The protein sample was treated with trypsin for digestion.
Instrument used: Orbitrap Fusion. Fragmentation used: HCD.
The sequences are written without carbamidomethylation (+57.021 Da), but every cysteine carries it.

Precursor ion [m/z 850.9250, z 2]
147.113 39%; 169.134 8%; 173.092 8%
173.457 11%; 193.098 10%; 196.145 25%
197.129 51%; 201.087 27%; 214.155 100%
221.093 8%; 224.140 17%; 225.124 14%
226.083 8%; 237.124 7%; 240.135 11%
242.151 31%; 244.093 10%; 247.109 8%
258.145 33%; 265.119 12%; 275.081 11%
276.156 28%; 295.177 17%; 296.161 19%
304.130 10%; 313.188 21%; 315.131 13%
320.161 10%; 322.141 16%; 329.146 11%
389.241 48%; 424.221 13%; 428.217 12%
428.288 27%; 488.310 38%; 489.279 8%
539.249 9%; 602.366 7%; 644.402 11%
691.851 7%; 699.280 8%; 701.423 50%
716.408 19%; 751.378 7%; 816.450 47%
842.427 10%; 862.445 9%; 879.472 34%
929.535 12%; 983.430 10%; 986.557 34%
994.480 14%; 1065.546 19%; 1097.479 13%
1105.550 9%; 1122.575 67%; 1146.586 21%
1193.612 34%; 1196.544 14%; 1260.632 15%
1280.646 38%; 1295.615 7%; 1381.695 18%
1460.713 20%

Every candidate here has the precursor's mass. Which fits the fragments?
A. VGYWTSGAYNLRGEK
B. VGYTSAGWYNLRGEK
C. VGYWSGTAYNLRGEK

Select B (VGYTSAGWYNLRGEK). b and y ions with a match: 8 for A, 12 for B and 8 for C.

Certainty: 0.99
Peak assignments: 147.113 is y(1)+, 258.145 is y(2)-H2O+, 276.156 is y(2)+, 304.130 is internal GYT-H2O, 320.161 is b(3)+, 322.141 is internal GYT, 489.279 is y(4)+, 602.366 is y(5)+, 716.408 is y(6)+, 862.445 is y(7)-NH3+, 879.472 is y(7)+, 1065.546 is y(8)+, 1105.550 is y(9)-NH3+, 1122.575 is y(9)+, 1193.612 is y(10)+, 1280.646 is y(11)+, 1381.695 is y(12)+